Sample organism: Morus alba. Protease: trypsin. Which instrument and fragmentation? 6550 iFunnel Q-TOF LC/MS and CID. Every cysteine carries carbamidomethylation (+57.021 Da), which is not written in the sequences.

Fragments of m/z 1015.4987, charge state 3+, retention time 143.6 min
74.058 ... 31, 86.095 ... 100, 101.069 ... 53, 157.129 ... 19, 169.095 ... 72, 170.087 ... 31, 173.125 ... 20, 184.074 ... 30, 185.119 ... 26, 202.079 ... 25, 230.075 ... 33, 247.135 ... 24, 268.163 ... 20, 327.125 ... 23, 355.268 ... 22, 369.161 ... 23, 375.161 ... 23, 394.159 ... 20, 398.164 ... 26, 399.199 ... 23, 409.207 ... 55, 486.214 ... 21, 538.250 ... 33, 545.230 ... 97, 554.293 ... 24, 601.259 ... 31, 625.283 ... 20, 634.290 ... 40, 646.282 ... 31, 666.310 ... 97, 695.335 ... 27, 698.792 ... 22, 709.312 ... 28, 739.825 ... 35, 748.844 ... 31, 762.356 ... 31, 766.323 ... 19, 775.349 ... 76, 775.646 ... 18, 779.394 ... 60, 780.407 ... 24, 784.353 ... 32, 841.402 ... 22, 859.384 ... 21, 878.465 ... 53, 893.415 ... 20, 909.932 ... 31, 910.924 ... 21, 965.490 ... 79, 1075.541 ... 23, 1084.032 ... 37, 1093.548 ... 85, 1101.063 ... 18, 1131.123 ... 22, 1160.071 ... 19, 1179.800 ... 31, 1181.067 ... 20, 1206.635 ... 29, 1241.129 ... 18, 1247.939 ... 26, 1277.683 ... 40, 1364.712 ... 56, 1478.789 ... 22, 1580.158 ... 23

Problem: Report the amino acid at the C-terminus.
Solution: Lysine, i.e. K.

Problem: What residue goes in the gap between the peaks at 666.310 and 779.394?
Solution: The spacing of 113.084 matches leucine or isoleucine (L/I), whose residue mass is 113.084.

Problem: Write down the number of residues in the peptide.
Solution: The peptide has 27 residues.

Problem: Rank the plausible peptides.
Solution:
1. NDPAFTYEETVQTAISALQSVLQEDFK (confident)

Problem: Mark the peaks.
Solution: 409.207 is y3+, 538.250 is y4+, 666.310 is y5+, 779.394 is y6+, 878.465 is y7+, 965.490 is y8+, 1093.548 is y9+, 1206.635 is y10+, 1277.683 is y11+, 1364.712 is y12+, 230.075 is b2+, 327.125 is b3+, 398.164 is b4+, 545.230 is b5+, 646.282 is b6+, 762.356 is y6-NH3+, 1075.541 is y9-H2O+, 202.079 is a2+, 394.159 is internal-TYE, 86.095 is imm(L/I)

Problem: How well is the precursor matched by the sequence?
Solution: The expected m/z is 1015.4960, making the error +2.6 ppm.

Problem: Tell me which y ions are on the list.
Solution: y3, y4, y5, y6, y7, y8, y9, y10, y11 and y12.

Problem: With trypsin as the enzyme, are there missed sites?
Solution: Count: 0.